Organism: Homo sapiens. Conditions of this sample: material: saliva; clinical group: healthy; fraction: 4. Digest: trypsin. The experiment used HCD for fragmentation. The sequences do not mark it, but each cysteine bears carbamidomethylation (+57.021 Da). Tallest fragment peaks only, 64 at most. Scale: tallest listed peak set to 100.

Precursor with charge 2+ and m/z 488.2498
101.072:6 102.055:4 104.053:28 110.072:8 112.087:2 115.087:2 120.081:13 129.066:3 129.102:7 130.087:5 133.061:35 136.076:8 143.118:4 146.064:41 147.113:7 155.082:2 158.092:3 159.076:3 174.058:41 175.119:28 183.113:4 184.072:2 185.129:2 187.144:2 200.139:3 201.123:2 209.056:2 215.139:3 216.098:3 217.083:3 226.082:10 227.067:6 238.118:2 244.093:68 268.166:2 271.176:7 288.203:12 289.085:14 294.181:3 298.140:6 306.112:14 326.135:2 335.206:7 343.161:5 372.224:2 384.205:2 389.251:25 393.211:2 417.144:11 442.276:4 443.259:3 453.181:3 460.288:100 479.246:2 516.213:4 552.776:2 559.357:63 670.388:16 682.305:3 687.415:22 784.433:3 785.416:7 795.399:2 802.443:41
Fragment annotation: 460.288 y_4, 244.093 int DQ, 559.357 y_5, 174.058 b_1, 802.443 y_7, 146.064 a_1, 175.119 y_1, 104.053 imm M, 389.251 y_3, 687.415 y_6, 670.388 y_6-NH3, 289.085 b_2, 288.203 y_2, 417.144 b_3, 335.206 y_6-H2O²⁺, 785.416 y_7-NH3, 271.176 y_2-NH3, 101.072 imm Q, 343.161 int DQV, 442.276 y_4-H2O, 516.213 b_4, 443.259 y_4-NH3, 158.092 y_1-NH3, 784.433 y_7-H2O, 216.098 int DQ-CO, 215.139 int TL, 372.224 y_3-NH3, 479.246 precursor-H2O²⁺, 393.211 y_7-NH3²⁺, 187.144 int TL-CO, 112.087 imm R-NH3
Sequence: [Acetyl]-MDQVATLR (0.99)
PTMs: acetylation on the N-terminus
Monoisotopic mass: 974.4855 Da
Error: -0.5 ppm
Backbone bonds with an ion: 7 of 7
Protein: Protein-glutamine gamma-glutamyltransferase Z (TGM7, Q96PF1)
Location: 1-8
Species: Homo sapiens
Stretches of unproven order: none